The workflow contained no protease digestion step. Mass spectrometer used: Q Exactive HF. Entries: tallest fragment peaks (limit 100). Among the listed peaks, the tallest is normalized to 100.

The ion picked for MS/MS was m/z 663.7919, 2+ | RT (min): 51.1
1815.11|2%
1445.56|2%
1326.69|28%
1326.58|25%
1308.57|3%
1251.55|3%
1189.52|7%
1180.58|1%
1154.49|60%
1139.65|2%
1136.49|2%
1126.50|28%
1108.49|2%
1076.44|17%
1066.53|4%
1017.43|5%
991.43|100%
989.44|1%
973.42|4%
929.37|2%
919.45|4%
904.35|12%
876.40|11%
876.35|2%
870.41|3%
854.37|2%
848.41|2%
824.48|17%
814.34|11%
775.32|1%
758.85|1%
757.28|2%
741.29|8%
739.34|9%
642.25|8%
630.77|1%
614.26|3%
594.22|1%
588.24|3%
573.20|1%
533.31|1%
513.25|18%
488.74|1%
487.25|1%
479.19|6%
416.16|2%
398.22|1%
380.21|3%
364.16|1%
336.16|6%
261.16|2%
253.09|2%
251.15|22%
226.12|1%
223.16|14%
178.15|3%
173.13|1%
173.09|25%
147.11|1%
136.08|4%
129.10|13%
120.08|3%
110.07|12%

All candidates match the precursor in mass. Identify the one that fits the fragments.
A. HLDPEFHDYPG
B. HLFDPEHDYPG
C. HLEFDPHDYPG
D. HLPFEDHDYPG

Choice B (HLFDPEHDYPG). b and y ion matches: 11 for A, 15 for B, 11 for C and 11 for D.

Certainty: high, 99%
Ion assignments: 173.09: y2, 336.16: y3, 588.24: y5, 814.34: y7, 929.37: y8, 1076.44: y9, 1189.52: y10, 251.15: b2, 398.22: b3, 513.25: b4, 739.34: b6, 876.40: b7, 991.43: b8, 1154.49: b9, 1251.55: b10, 380.21: b3-H2O, 973.42: b8-H2O, 1136.49: b9-H2O, 223.16: a2, 848.41: a7, 1126.50: a9, 1326.58: precursor, 253.09: internal HD, 364.16: internal PEH, 416.16: internal HDY, 479.19: internal DPEH, 642.25: internal PEHDY, 110.07: Imm-H, 120.08: Imm-F, 136.08: Imm-Y